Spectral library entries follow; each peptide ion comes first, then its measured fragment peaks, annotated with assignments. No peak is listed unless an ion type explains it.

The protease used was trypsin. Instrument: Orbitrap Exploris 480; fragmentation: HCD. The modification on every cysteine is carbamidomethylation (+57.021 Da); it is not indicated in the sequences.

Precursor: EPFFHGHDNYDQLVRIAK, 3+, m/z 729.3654
195.088 : 3381 = internal HG
199.108 : 3333 = a(2)
201.124 : 2209 = y(2)-NH3
209.092 : 3318 = b(2)-H2O
218.150 : 3223 = y(2)
475.201 : 3816 = b(8)-H2O²⁺
487.337 : 2739 = y(4)
532.224 : 10000 = b(9)-H2O²⁺
586.404 : 6719 = y(5)
640.288 : 2954 = b(5)-H2O
671.266 : 4087 = b(11)-H2O²⁺
697.311 : 1989 = b(6)-H2O
699.492 : 5894 = y(6)
723.694 : 1880 = prec-NH3³⁺
735.294 : 1682 = b(12)-H2O²⁺
764.896 : 3440 = y(13)²⁺
810.521 : 3572 = y(7)-NH3
827.547 : 8120 = y(7)
833.426 : 3196 = y(14)²⁺
942.576 : 6860 = y(8)
949.391 : 2581 = b(8)-H2O
1063.439 : 2292 = b(9)-H2O
1105.637 : 2625 = y(9)
1219.688 : 2198 = y(10)
1334.707 : 1940 = y(11)
1341.527 : 1814 = b(11)-H2O
1342.536 : 1863 = b(11)-H2O M+1
Assignment confidence: 99%

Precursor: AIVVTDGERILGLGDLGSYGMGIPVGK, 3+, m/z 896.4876
185.129 : 4272 = b(2)
186.124 : 546 = y(2)-H2O
197.129 : 599 = internal PV
199.144 : 417 = internal VV
201.123 : 301 = internal VT
204.134 : 3586 = y(2)
254.150 : 452 = internal PVG
284.197 : 3037 = b(3)
286.140 : 272 = internal LGD
303.203 : 623 = y(3)
343.161 : 424 = internal GLGD
382.245 : 492 = y(4)-H2O
383.267 : 402 = b(4)
400.256 : 10000 = y(4)
570.363 : 503 = y(6)
941.506 : 649 = b(9)
1008.523 : 310 = y(10)
1054.591 : 762 = b(10)
1065.540 : 1119 = y(11)
1139.685 : 430 = a(11)
1153.094 : 222 = y(23)²⁺
1167.674 : 1333 = b(11)
1178.621 : 273 = y(12)
1224.696 : 1063 = b(12)
1309.785 : 361 = a(13)
1337.779 : 786 = b(13)
1350.673 : 261 = y(14)
1394.800 : 242 = b(14)
1509.828 : 1354 = b(15)
1622.912 : 324 = b(16)
1679.937 : 258 = b(17)
Assignment confidence: 99%